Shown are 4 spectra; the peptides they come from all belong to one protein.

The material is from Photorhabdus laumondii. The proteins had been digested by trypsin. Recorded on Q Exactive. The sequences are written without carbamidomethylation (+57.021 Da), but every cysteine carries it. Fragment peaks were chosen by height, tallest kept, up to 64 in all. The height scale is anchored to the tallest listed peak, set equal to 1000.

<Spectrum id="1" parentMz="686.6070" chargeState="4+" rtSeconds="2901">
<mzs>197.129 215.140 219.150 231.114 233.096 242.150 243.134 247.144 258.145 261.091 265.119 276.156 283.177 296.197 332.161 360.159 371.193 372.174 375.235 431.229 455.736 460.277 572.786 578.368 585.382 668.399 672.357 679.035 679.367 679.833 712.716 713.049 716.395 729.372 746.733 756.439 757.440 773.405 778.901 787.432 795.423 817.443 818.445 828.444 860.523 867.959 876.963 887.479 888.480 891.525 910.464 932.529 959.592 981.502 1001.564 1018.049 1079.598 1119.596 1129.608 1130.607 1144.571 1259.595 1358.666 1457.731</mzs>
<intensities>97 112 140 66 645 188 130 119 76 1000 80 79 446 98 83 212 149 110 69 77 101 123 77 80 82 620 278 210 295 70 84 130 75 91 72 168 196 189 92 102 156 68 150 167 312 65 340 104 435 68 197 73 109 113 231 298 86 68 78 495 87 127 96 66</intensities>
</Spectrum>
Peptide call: MEVFTTPGKPVVVVDYAHTPDALEK - 99%
Annotation: 261.091 b(2), 233.096 a(2), 283.177 PGK internal, 876.963 y(16)++, 1018.049 y(19)++, 679.367 y(19)+++ iso1, 672.357 y(6), 360.159 b(3), 679.035 y(19)+++, 910.464 y(8), 773.405 y(7), 828.444 y(15)++, 795.423 y(22)+++, 219.150 VF-CO internal, 713.049 y(20)+++ iso1, 243.134 LE internal, 1259.595 y(11), 460.277 y(4), 247.144 VF internal, 981.502 y(9), 215.140 LE-CO internal, 455.736 y(8)++, 296.197 PVV internal, 197.129 PV internal, 1358.666 y(12), 778.901 y(14)++, 729.372 y(13)++, 1144.571 y(10), 712.716 y(20)+++, 332.161 a(3), 578.368 PGKPVV internal, 276.156 y(2), 572.786 y(10)++, 258.145 y(2)-H2O, 679.833 y(12)++, 1457.731 y(13), 867.959 y(16)-H2O++
Further peaks fit a co-eluting peptide: LQELMGNPISLR, charge 2, m/z 685.88; its peaks: 242.150 b(2), 371.193 b(3), 375.235 y(3), 756.439 y(7), 887.479 y(8), 1129.608 y(10)

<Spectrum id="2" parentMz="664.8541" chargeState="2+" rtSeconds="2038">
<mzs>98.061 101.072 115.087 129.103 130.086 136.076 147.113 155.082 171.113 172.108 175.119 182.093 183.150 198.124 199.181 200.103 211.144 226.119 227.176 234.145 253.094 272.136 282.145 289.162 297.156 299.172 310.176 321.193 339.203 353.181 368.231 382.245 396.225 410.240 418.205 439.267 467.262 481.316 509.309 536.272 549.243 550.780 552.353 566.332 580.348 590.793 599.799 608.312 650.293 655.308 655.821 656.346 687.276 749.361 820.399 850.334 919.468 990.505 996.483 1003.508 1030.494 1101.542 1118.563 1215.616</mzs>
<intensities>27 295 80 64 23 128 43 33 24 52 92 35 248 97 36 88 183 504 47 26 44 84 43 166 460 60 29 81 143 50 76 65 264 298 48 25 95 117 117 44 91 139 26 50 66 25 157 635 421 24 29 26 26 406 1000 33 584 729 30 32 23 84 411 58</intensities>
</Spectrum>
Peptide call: LPQAVAVTMENR - 99%
Annotation: 820.399 y(7), 990.505 y(9), 608.312 y(11)++, 919.468 y(8), 226.119 PQ internal, 297.156 PQA internal, 650.293 y(5), 1118.563 y(10), 749.361 y(6), 410.240 b(4), 101.072 imm(Q), 396.225 PQAV internal, 183.150 a(2), 211.144 b(2), 289.162 y(2), 599.799 y(11)-NH3++, 339.203 b(3), 550.780 y(10)-H2O++, 481.316 a(5), 509.309 b(5), 198.124 PQ-CO internal, 467.262 PQAVA internal, 175.119 y(1), 549.243 y(4), 200.103 QA internal, 1101.542 y(10)-NH3, 272.136 y(2)-NH3, 321.193 b(3)-H2O, 580.348 b(6), 382.245 a(4), 299.172 QAV internal, 1215.616 y(11), 172.108 QA-CO internal, 566.332 PQAVAV internal, 418.205 y(3), 552.353 a(6), 656.346 parent-NH3++, 171.113 AV internal

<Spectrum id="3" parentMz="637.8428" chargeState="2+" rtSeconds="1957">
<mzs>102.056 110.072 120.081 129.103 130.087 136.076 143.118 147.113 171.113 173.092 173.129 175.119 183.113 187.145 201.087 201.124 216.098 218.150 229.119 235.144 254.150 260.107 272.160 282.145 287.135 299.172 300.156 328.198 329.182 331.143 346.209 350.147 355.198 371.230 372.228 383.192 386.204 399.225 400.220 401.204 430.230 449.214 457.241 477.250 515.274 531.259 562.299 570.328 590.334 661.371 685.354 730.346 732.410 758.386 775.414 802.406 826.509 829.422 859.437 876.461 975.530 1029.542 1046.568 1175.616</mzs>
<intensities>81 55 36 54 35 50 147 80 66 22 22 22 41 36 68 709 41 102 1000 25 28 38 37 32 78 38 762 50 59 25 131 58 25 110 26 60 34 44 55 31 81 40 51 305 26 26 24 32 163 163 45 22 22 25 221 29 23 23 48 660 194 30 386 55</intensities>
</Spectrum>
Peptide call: VEAVTNAIMQAK - 99%
Annotation: 229.119 b(2), 300.156 b(3), 201.124 a(2), 876.461 y(8), 1046.568 y(10), 477.250 y(4), 775.414 y(7), 975.530 y(9), 590.334 y(5), 661.371 y(6), 143.118 AV-CO internal, 346.209 y(3), 371.230 a(4), 218.150 y(2), 102.056 imm(E), 147.113 y(1), 287.135 TNA internal, 201.087 EA internal, 171.113 AV internal, 329.182 y(3)-NH3, 1175.616 y(11), 400.220 TNAI internal, 129.103 y(1)-H2O, 328.198 y(3)-H2O, 859.437 y(8)-NH3, 685.354 b(7), 399.225 b(4), 216.098 TN internal, 260.107 MQ internal, 299.172 NAI internal, 272.160 a(3), 130.087 y(1)-NH3, 386.204 AVTN internal, 282.145 b(3)-H2O, 401.204 EAVT internal, 1029.542 y(10)-NH3, 372.228 a(4) iso1, 515.274 y(10)-NH3++, 331.143 MQA internal, 758.386 y(7)-NH3, 173.092 EA-CO internal

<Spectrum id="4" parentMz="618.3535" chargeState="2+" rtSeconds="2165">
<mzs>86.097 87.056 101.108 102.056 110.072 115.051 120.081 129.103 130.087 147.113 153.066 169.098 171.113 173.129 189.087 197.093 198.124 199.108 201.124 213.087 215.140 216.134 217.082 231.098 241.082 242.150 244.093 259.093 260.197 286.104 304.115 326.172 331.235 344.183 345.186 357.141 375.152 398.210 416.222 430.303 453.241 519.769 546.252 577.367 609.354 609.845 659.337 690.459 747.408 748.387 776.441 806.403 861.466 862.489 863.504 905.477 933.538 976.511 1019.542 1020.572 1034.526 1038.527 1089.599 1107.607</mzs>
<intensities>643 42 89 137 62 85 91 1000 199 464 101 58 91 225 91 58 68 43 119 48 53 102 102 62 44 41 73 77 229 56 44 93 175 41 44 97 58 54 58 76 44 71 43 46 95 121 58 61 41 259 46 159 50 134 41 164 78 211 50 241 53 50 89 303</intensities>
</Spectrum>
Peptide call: KSSAGDLFVAIK - 99%
Annotation: 129.103 y(1)-H2O, 86.097 imm(L/I), 147.113 y(1), 1107.607 y(11), 1020.572 y(10), 260.197 y(2), 976.511 b(10), 130.087 y(1)-NH3, 331.235 y(3), 905.477 b(9), 806.403 b(8), 609.845 parent-NH3++, 216.134 b(2), 609.354 parent-H2O++, 171.113 VA internal, 120.081 imm(F), 101.108 a(1), 1089.599 b(11), 933.538 y(9), 430.303 y(4), 244.093 AGD internal, 198.124 b(2)-H2O, 690.459 y(6), 659.337 b(7), 577.367 y(5), 453.241 b(9)++, 199.108 b(2)-NH3, 546.252 b(6)

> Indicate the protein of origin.
UDP-N-acetylmuramoyl-L-alanyl-D-glutamate--2,6-diaminopimelate ligase (murE, Q7N142).

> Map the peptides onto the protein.
KSSAGDLFVAIK (31-42), LPQAVAVTMENR (253-264), MEVFTTPGKPVVVVDYAHTPDALEK (343-367), VEAVTNAIMQAK (445-456).

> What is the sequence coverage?
That is 61 of 495 residues, so 12%.